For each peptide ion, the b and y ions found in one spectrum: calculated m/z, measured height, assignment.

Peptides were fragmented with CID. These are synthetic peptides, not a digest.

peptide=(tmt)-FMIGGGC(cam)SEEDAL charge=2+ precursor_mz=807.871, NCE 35
```
	318.166 16 "y3"
	377.239 174 "b1"
	447.209 48 "y4"
	508.279 286 "b2"
	576.251 174 "y5"
	621.363 999 "b3"
	663.283 95 "y6"
	678.385 286 "b4"
	735.406 159 "b5"
	792.428 508 "b6"
	823.314 48 "y7"
	880.335 32 "y8"
	937.357 95 "y9"
	952.458 270 "b7"
	994.378 412 "y10"
	1039.490 127 "b8"
	1107.462 111 "y11"
	1168.533 190 "b9"
	1238.503 79 "y12"
	1297.575 63 "b10"
	1412.602 63 "b11"
```

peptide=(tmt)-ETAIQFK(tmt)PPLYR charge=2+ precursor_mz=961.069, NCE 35
```
	359.213 120 "b1"
	460.260 180 "b2"
	531.298 350 "b3"
	548.319 40 "y4"
	575.353 20 "y7^2+"
	638.887 160 "b7^2+"
	644.382 270 "b4"
	645.372 999 "y5"
	687.413 20 "b8^2+"
	695.924 30 "y9^2+"
	731.443 20 "y10^2+"
	772.440 330 "b5"
	781.966 300 "y11^2+"
	792.482 90 "b10^2+"
	874.013 170 "b11^2+"
	919.509 220 "b6"
	1002.630 240 "y6"
	1149.698 300 "y7"
	1276.767 749 "b7"
	1277.757 669 "y8"
	1373.819 30 "b8"
	1390.841 200 "y9"
	1461.878 120 "y10"
	1562.926 140 "y11"
	1583.956 20 "b10"
	1747.019 90 "b11"
```

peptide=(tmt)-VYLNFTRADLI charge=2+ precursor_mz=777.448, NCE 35
```
	329.239 50 "b1"
	492.302 50 "b2"
	562.327 80 "b7^2+"
	597.845 30 "b8^2+"
	605.386 50 "b3"
	655.359 999 "b9^2+"
	688.399 30 "y6"
	711.901 110 "b10^2+"
	719.429 60 "b4"
	835.467 20 "y7"
	866.497 40 "b5"
	949.510 50 "y8"
	967.545 30 "b6"
	1062.594 50 "y9"
	1225.658 130 "y10"
```

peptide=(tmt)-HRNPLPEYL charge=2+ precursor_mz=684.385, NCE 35
```
	295.165 90 "y2"
	367.229 90 "b1"
	424.208 250 "y3"
	472.785 120 "b6^2+"
	521.261 340 "y4"
	523.330 250 "b2"
	537.306 999 "b7^2+"
	618.838 450 "b8^2+"
	634.345 40 "y5"
	637.373 130 "b3"
	731.397 50 "y6"
	734.426 20 "b4"
	845.440 20 "y7"
	847.510 579 "b5"
	1001.541 90 "y8"
	1073.605 60 "b7"
```

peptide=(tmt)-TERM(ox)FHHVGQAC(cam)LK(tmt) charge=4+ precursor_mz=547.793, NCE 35
```
	245.184 38 "y2^2+"
	325.199 94 "y3^2+"
	331.218 19 "b1"
	360.717 38 "y4^2+"
	376.276 735 "y1"
	381.216 19 "y8^3+"
	395.533 189 "b7^3+"
	426.903 38 "y9^3+"
	428.555 132 "b8^3+"
	447.563 94 "b9^3+"
	453.257 94 "y6^2+"
	455.736 38 "b5^2+"
	460.260 57 "b2"
	475.926 57 "y10^3+"
	489.360 659 "y2"
	490.249 999 "b10^3+"
	502.792 207 "y7^2+"
	513.928 905 "b11^3+"
	524.266 207 "b6^2+"
	524.937 189 "y11^3+"
	567.271 565 "b12^3+"
	571.321 57 "y8^2+"
	576.971 57 "y12^3+"
	592.795 320 "b7^2+"
	604.966 245 "b13^3+"
	616.362 19 "b3"
	639.851 38 "y9^2+"
	642.329 358 "b8^2+"
	649.390 490 "y3"
	670.840 94 "b9^2+"
	720.428 245 "y4"
	734.870 302 "b10^2+"
	770.388 245 "b11^2+"
	786.902 19 "y11^2+"
	848.486 19 "y5"
	850.403 38 "b12^2+"
	905.508 75 "y6"
	906.945 38 "b13^2+"
```

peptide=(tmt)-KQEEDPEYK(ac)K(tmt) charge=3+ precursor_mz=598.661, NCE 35
```
	273.694 20 "y2^2+"
	355.226 140 "y3^2+"
	372.708 10 "b4^2+"
	376.276 330 "y1"
	430.222 40 "b5^2+"
	468.274 999 "y5^2+"
	478.748 30 "b6^2+"
	486.324 60 "b2"
	525.787 140 "y6^2+"
	543.269 160 "b7^2+"
	546.381 320 "y2"
	590.308 50 "y7^2+"
	615.366 50 "b3"
	624.801 460 "b8^2+"
	654.830 20 "y8^2+"
	709.445 430 "y3"
	744.409 90 "b4"
	838.487 30 "y4"
	859.436 380 "b5"
	935.540 50 "y5"
	1050.567 20 "y6"
	1085.531 40 "b7"
```

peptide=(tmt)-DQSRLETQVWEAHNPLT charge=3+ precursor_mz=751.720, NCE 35
```
	330.202 58 "y3"
	345.197 29 "b1"
	444.245 29 "y4"
	479.761 14 "b6^2+"
	581.304 14 "y5"
	594.315 159 "b8^2+"
	643.849 72 "b9^2+"
	652.341 43 "y6"
	736.888 43 "b10^2+"
	801.410 405 "b11^2+"
	836.928 275 "b12^2+"
	905.458 347 "b13^2+"
	954.982 43 "y16^2+"
	962.479 999 "b14^2+"
	967.463 14 "y8"
```

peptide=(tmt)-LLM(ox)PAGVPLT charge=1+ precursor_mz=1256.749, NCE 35
```
	429.271 40 "y4"
	456.338 20 "b2"
	603.374 60 "b3"
	654.382 20 "y7"
	771.464 30 "b5"
	801.417 10 "y8"
	828.485 70 "b6"
	914.502 10 "y9"
	927.553 559 "b7"
	1024.606 20 "b8"
	1137.690 999 "b9"
```

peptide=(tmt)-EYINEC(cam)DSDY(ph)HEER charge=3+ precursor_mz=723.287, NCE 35
```
	285.635 180 "y4^2+"
	304.162 500 "y2"
	359.213 200 "b1"
	407.150 599 "y5^2+"
	433.204 320 "y3"
	464.663 160 "y6^2+"
	508.179 829 "y7^2+"
	522.276 589 "b2"
	565.693 340 "y8^2+"
	570.263 480 "y4"
	635.360 929 "b3"
	645.708 310 "y9^2+"
	710.230 140 "y10^2+"
	749.403 979 "b4"
	767.251 180 "y11^2+"
	813.293 390 "y5"
	823.793 90 "y12^2+"
	868.329 170 "b11^2+"
	878.446 999 "b5"
	905.325 70 "y13^2+"
	928.320 350 "y6"
	932.850 889 "b12^2+"
	997.372 629 "b13^2+"
	1015.352 599 "y7"
	1038.476 250 "b6"
	1130.379 390 "y8"
	1153.503 629 "b7"
	1240.535 60 "b8"
	1290.409 80 "y9"
	1355.562 240 "b9"
	1598.592 100 "b10"
```

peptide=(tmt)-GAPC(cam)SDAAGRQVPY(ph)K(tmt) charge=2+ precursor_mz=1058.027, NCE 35
```
	358.229 160 "b2"
	376.276 70 "y1"
	578.807 10 "y7^2+"
	614.326 60 "y8^2+"
	615.312 70 "b4"
	649.845 30 "y9^2+"
	650.817 30 "b11^2+"
	700.351 50 "b12^2+"
	702.344 40 "b5"
	716.358 999 "y3"
	748.878 90 "b13^2+"
	750.874 20 "y11^2+"
	815.427 170 "y4"
	817.371 939 "b6"
	830.889 190 "y12^2+"
	870.392 20 "b14^2+"
	879.416 310 "y13^2+"
	888.408 70 "b7"
	914.934 140 "y14^2+"
	943.485 210 "y5"
	959.445 160 "b8"
	1016.467 270 "b9"
	1099.586 30 "y6"
	1156.608 90 "y7"
	1172.568 90 "b10"
	1227.645 20 "y8"
	1298.682 689 "y9"
	1300.627 170 "b11"
	1399.695 999 "b12"
	1413.709 30 "y10"
	1496.748 10 "b13"
	1500.741 40 "y11"
	1660.772 30 "y12"
	1739.777 40 "b14"
	1757.824 70 "y13"
```

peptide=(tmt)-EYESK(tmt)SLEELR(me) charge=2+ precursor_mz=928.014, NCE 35
```
	302.219 450 "y2"
	337.198 20 "y5^2+"
	359.213 140 "b1"
	431.261 430 "y3"
	522.276 70 "b2"
	548.308 50 "b5^2+"
	559.343 20 "y7^2+"
	560.304 50 "y4"
	591.824 70 "b6^2+"
	602.859 519 "y8^2+"
	648.366 210 "b7^2+"
	651.319 420 "b3"
	667.380 30 "y9^2+"
	673.388 90 "y5"
	712.887 370 "b8^2+"
	738.351 80 "b4"
	748.912 999 "y10^2+"
	760.420 260 "y6"
	777.409 909 "b9^2+"
	833.951 909 "b10^2+"
	1095.609 170 "b5"
	1117.678 70 "y7"
	1182.641 120 "b6"
	1204.710 380 "y8"
	1295.725 130 "b7"
	1333.752 180 "y9"
	1424.767 410 "b8"
	1496.816 340 "y10"
	1553.810 979 "b9"
	1666.894 280 "b10"
```

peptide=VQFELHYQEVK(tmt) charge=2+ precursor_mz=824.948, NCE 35
```
	375.203 20 "b3"
	376.276 430 "y1"
	377.698 60 "b6^2+"
	448.258 10 "y5^2+"
	459.229 10 "b7^2+"
	475.344 210 "y2"
	587.780 120 "b9^2+"
	637.851 200 "y8^2+"
	711.385 20 "y9^2+"
	732.445 30 "y4"
	754.388 50 "b6"
	775.414 999 "y10^2+"
	1032.568 50 "y6"
	1045.510 20 "b8"
	1174.553 310 "b9"
	1273.621 300 "b10"
	1274.694 190 "y8"
```

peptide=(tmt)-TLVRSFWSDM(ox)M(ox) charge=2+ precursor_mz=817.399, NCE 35
```
	603.845 71 "b8^2+"
	652.294 71 "y10^2+"
	661.359 999 "b9^2+"
	734.876 285 "b10^2+"
	1119.651 71 "b7"
	1321.710 71 "b9"
```